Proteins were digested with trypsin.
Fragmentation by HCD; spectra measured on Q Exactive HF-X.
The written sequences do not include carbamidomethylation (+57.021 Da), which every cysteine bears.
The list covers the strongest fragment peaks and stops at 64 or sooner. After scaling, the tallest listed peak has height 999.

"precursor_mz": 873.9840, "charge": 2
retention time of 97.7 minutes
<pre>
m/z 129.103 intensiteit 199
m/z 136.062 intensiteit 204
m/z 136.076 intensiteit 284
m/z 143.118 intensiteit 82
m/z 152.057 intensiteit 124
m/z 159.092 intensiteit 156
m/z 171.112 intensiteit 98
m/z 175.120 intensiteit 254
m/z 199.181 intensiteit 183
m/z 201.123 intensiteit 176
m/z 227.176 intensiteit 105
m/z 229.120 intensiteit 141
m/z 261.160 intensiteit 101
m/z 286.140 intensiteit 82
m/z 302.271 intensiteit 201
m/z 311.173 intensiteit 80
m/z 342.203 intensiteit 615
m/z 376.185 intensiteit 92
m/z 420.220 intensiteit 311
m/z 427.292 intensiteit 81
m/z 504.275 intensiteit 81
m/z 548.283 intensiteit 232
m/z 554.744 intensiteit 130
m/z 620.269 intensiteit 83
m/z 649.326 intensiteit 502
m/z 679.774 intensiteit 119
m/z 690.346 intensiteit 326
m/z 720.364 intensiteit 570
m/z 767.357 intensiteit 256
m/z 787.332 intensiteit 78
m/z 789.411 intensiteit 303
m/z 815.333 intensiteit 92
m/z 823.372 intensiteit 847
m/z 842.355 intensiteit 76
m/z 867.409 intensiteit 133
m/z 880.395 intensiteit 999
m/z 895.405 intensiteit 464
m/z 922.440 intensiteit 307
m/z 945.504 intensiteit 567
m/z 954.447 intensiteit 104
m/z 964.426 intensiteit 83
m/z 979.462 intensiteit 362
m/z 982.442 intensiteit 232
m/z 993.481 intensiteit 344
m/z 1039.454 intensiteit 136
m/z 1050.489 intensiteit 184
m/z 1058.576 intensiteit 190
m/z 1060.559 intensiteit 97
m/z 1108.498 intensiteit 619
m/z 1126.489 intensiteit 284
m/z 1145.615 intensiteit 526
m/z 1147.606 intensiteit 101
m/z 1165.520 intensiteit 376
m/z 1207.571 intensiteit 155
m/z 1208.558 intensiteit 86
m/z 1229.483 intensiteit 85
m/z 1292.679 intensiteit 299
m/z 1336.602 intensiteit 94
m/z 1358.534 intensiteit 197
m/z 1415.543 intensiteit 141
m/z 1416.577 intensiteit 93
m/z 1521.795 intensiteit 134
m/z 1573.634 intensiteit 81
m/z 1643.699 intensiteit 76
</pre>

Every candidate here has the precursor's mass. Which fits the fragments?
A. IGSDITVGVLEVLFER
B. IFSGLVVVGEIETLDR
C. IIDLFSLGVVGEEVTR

C fits best. Matched b and y ions by option: 2 for A, 3 for B and 10 for C.

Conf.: 99%
Identified fragments:
* 175.120 = y1
* 199.181 = a2
* 227.176 = b2
* 286.140 = internal-VGE
* 342.203 = b3
* 376.185 = internal-DLF
* 504.275 = y4
* 690.346 = y6
* 789.411 = y7
* 945.504 = y9
* 1058.576 = y10
* 1145.615 = y11
* 1292.679 = y12